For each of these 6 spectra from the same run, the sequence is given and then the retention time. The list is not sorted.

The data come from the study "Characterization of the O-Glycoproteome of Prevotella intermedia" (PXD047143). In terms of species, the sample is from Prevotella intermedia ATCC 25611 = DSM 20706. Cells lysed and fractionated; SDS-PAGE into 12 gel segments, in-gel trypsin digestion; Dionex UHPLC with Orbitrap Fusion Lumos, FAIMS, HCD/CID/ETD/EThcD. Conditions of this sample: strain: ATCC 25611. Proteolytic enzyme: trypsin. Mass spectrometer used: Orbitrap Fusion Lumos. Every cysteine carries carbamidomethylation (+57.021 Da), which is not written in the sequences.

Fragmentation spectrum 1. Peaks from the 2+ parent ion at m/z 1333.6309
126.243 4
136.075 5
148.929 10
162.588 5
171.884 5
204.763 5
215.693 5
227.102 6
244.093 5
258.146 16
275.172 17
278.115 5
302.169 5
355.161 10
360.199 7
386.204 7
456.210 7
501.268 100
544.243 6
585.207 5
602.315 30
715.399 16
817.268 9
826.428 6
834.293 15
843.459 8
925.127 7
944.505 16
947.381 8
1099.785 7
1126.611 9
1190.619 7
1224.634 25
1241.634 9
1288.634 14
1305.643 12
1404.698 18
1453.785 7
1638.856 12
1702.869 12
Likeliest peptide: NYDNTNELGQIVDM(+15.99)VTQLTPEQK
How sure: 99%
Other candidates: none close
Peak identities:
m/z 275.172: y2
m/z 501.268: y4
m/z 602.315: y5
m/z 715.399: y6
m/z 843.459: y7
m/z 944.505: y8
m/z 1190.619: y10
m/z 1305.643: y11
m/z 1404.698: y12
m/z 1702.869: y15
m/z 278.115: b2
m/z 258.146: y2-NH3
m/z 386.204: y3-H2O
m/z 826.428: y7-NH3
m/z 1126.611: y10-CH4SO
m/z 1241.634: y11-CH4SO
m/z 1453.785: y13-CH4SO
m/z 834.293: b7-NH3
m/z 947.381: b8-NH3
m/z 227.102: internal-PE
m/z 244.093: internal-NE
m/z 355.161: internal-PEQ
m/z 456.210: internal-TPEQ
m/z 136.075: immonium Y
Retention time: 53.8 min

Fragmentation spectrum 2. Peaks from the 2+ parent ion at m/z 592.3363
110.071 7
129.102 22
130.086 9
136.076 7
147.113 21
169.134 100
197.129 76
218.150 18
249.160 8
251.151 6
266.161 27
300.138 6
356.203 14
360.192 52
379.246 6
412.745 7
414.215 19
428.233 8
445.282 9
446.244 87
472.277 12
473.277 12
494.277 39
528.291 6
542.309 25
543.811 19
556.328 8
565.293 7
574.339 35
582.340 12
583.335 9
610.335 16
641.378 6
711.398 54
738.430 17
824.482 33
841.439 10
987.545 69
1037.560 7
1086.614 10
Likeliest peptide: PVYLHKPMAK
How sure: 99%
Other candidates: none close
Peak identities:
m/z 147.113: y1
m/z 218.150: y2
m/z 446.244: y4
m/z 574.339: y5
m/z 711.398: y6
m/z 356.203: y6++
m/z 824.482: y7
m/z 412.745: y7++
m/z 987.545: y8
m/z 494.277: y8++
m/z 1086.614: y9
m/z 543.811: y9++
m/z 197.129: b2
m/z 360.192: b3
m/z 473.277: b4
m/z 610.335: b5
m/z 738.430: b6
m/z 1037.560: b9
m/z 129.102: y1-H2O
m/z 130.086: y1-NH3
m/z 428.233: y4-H2O
m/z 169.134: a2
m/z 445.282: a4
m/z 582.340: a5
m/z 583.335: prec-H2O++
m/z 251.151: internal-LH
m/z 266.161: internal-HK
m/z 300.138: internal-PMA
m/z 379.246: internal-LHK
m/z 414.215: internal-YLH
m/z 542.309: internal-YLHK
m/z 110.071: immonium H
m/z 136.076: immonium Y
Retention time: 20.9 min

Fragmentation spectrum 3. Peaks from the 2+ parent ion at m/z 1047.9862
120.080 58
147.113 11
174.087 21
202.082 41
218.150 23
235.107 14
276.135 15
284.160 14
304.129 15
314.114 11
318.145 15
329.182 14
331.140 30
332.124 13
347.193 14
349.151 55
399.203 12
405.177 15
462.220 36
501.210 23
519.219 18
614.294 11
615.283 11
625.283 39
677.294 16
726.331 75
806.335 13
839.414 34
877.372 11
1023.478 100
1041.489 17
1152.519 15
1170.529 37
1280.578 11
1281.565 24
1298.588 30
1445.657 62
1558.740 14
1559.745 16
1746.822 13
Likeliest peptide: NSFSTLFQEW(+15.99)LTYDEAK
How sure: 90%
Other candidates: none close
Peak identities:
m/z 147.113: y1
m/z 218.150: y2
m/z 347.193: y3
m/z 462.220: y4
m/z 625.283: y5
m/z 726.331: y6
m/z 839.414: y7
m/z 1041.489: y8
m/z 1170.529: y9
m/z 1298.588: y10
m/z 1445.657: y11
m/z 1558.740: y12
m/z 1746.822: y14
m/z 202.082: b2
m/z 349.151: b3
m/z 329.182: y3-H2O
m/z 1023.478: y8-H2O
m/z 1152.519: y9-H2O
m/z 1280.578: y10-H2O
m/z 1281.565: y10-NH3
m/z 331.140: b3-H2O
m/z 332.124: b3-NH3
m/z 519.219: b5-H2O
m/z 174.087: a2
m/z 235.107: internal-SF
m/z 276.135: internal-FQ
m/z 405.177: internal-FQE
m/z 120.080: immonium F
m/z 1559.745: y12 isotope
Retention time: 50.6 min

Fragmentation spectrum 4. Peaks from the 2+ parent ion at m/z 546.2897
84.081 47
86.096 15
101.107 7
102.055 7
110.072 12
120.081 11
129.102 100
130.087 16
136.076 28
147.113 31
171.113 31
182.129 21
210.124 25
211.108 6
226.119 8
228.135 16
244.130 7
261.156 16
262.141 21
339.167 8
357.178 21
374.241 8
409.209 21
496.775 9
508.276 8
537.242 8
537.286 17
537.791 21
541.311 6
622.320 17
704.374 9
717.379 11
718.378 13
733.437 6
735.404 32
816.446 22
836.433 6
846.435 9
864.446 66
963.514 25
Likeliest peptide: (+42.01)-GKEINVFDK
How sure: 90%
Other candidates: none close
Peak identities:
m/z 147.113: y1
m/z 262.141: y2
m/z 409.209: y3
m/z 508.276: y4
m/z 622.320: y5
m/z 735.404: y6
m/z 864.446: y7
m/z 496.775: y8++
m/z 228.135: b2
m/z 357.178: b3
m/z 129.102: y1-H2O
m/z 130.087: y1-NH3
m/z 244.130: y2-H2O
m/z 718.378: y6-NH3
m/z 846.435: y7-H2O
m/z 210.124: b2-H2O
m/z 211.108: b2-NH3
m/z 339.167: b3-H2O
m/z 537.286: prec-H2O++
m/z 84.081: immonium K-NH3
m/z 86.096: immonium L/I
m/z 101.107: immonium K
m/z 102.055: immonium E
m/z 120.081: immonium F
m/z 537.791: prec-H2O++ isotope
Retention time: 27.1 min

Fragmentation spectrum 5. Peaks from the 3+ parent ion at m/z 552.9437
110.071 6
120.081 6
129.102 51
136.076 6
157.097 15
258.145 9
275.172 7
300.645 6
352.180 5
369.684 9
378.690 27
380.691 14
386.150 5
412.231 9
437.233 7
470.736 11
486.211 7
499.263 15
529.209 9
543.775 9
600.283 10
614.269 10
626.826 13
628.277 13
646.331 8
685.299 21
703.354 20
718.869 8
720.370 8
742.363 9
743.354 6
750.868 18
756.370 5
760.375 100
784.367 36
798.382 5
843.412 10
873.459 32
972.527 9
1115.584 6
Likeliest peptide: GVTM(+15.99)HE(+14.02)VIGGFSHQK
How sure: 90%
Other candidates: none close
Peak identities:
m/z 275.172: y2
m/z 412.231: y3
m/z 499.263: y4
m/z 646.331: y5
m/z 703.354: y6
m/z 352.180: y6++
m/z 760.375: y7
m/z 380.691: y7++
m/z 873.459: y8
m/z 437.233: y8++
m/z 972.527: y9
m/z 1115.584: y10
m/z 626.826: y11++
m/z 750.868: y13++
m/z 157.097: b2
m/z 258.145: b3
m/z 685.299: b6
m/z 784.367: b7
m/z 742.363: y7-H2O
m/z 743.354: y7-NH3
m/z 718.869: y13-CH4SO++
m/z 720.370: b7-CH4SO
m/z 129.102: a2
m/z 756.370: a7
m/z 386.150: internal-TM(+15.99)H
m/z 529.209: internal-TM(+15.99)HE(+14.02)
m/z 110.071: immonium H
m/z 120.081: immonium F
Retention time: 24.4 min

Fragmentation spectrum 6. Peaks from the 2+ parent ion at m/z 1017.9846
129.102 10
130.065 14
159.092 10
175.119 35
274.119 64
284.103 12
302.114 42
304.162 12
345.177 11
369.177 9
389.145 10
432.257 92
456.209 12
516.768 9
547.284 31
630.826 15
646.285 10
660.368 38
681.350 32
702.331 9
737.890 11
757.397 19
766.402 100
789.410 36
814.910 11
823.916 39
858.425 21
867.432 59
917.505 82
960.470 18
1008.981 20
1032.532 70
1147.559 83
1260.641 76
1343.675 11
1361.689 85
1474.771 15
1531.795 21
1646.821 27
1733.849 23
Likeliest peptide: DWSN(+0.98)GLTLDDKEIDKER
How sure: 99%
Other candidates: none close
Peak identities:
m/z 175.119: y1
m/z 304.162: y2
m/z 432.257: y3
m/z 547.284: y4
m/z 660.368: y5
m/z 789.410: y6
m/z 917.505: y7
m/z 1032.532: y8
m/z 516.768: y8++
m/z 1147.559: y9
m/z 1260.641: y10
m/z 630.826: y10++
m/z 1361.689: y11
m/z 681.350: y11++
m/z 1474.771: y12
m/z 737.890: y12++
m/z 1531.795: y13
m/z 766.402: y13++
m/z 1646.821: y14
m/z 823.916: y14++
m/z 1733.849: y15
m/z 867.432: y15++
m/z 960.470: y16++
m/z 302.114: b2
m/z 389.145: b3
m/z 1343.675: y11-H2O
m/z 757.397: y13-H2O++
m/z 814.910: y14-H2O++
m/z 858.425: y15-H2O++
m/z 284.103: b2-H2O
m/z 274.119: a2
m/z 1008.981: prec-H2O++
m/z 159.092: immonium W
Retention time: 35.5 min